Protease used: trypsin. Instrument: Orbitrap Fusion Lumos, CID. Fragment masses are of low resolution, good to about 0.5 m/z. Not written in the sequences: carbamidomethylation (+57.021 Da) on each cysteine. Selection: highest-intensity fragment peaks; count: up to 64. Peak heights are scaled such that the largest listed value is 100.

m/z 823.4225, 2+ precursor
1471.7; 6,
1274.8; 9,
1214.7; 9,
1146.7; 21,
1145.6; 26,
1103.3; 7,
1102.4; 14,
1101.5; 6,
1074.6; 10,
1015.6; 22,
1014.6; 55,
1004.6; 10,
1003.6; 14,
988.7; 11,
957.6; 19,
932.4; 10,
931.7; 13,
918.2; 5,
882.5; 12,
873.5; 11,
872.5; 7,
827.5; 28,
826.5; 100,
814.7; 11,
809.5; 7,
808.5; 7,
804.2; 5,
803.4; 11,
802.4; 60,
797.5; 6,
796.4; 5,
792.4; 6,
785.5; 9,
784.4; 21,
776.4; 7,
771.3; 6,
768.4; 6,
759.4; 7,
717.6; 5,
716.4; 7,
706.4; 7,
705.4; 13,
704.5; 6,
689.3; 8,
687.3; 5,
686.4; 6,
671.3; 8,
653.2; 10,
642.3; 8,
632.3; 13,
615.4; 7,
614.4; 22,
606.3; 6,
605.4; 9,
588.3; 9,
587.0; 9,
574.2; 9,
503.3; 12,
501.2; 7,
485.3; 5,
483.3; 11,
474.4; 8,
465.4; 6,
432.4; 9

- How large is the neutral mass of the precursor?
  That works out to 1644.830 Da: (m/z − 1.00728) × 2.

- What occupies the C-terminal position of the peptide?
  Arginine, symbol R.

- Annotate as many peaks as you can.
  y4 = 432.4, y8 = 826.5, y9 +M = 957.6, y10 +G = 1014.6, y11 +M = 1145.6, y15++ = 716.4, b6 = 501.2, b7 +M = 632.3, b8 +G = 689.3, b12 = 1101.5, b13 +I = 1214.7, b16 +SVA = 1471.7, y8-H2O = 808.5, b6-H2O = 483.3, b7-H2O = 614.4, b8-H2O = 671.3, b9-H2O = 802.4, a9 = 792.4, prec-H2O++ = 814.7, b9-H2O 13C = 803.4, y8 13C = 827.5, y10 13C = 1015.6, y11 13C = 1146.7

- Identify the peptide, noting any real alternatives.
  LTASGAMGMPSPISVAR
ID confidence: 0.99

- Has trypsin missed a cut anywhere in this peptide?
  No.